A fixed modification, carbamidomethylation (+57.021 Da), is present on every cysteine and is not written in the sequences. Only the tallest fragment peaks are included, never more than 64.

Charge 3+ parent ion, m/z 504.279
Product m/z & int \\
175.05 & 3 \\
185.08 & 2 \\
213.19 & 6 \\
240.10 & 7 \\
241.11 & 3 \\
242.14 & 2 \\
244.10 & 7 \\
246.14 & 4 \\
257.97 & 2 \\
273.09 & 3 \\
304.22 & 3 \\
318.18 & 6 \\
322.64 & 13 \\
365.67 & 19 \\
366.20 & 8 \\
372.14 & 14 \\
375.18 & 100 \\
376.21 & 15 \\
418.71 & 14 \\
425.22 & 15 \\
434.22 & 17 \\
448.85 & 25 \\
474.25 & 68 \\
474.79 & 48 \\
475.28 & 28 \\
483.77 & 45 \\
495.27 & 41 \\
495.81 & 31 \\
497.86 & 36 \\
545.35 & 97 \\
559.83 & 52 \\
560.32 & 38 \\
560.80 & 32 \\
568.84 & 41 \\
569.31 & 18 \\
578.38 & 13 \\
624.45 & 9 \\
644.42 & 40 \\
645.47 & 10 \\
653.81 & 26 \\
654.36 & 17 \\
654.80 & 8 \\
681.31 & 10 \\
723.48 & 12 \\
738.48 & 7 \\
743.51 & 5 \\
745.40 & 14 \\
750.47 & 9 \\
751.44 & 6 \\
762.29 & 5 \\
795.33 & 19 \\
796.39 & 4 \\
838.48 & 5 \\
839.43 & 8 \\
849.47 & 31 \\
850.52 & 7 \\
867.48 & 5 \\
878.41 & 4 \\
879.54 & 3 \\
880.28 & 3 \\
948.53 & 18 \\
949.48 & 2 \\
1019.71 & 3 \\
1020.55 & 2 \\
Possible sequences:
  EKPVQGEVVAVGNGK (very high)
Modified residues: none; Elemental formula: C65H111N19O22; Intensity explained: 55%; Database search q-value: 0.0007; Order taken from the database: E1-K2, P3-E7, G14-K15
Fragment annotation: y4 at 375.18; y6 at 545.35; y5 at 474.25; b11-H2O++ at 559.83; b9-H2O++ at 474.79; b9++ at 483.77; b11++ at 568.84; y7 at 644.42; b9-H2O at 948.53; b13++ at 654.36; b8++ at 434.22; y4 13C at 376.21; b8-H2O++ at 425.22; y8++ at 372.14; y7++ at 322.64; y7 13C at 645.47; b7-H2O at 750.47; b2-H2O at 240.10; y3 at 318.18; y8 at 743.51; b8 at 867.48; b2 at 257.97

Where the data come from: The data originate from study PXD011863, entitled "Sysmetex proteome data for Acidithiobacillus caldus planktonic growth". The sample under study is from Acidithiobacillus caldus. Sample conditions: material: planktonic cells. The proteins were cleaved with trypsin. The instrument used was LTQ Orbitrap Elite. Fragment masses are of low resolution, good to about 0.5 m/z.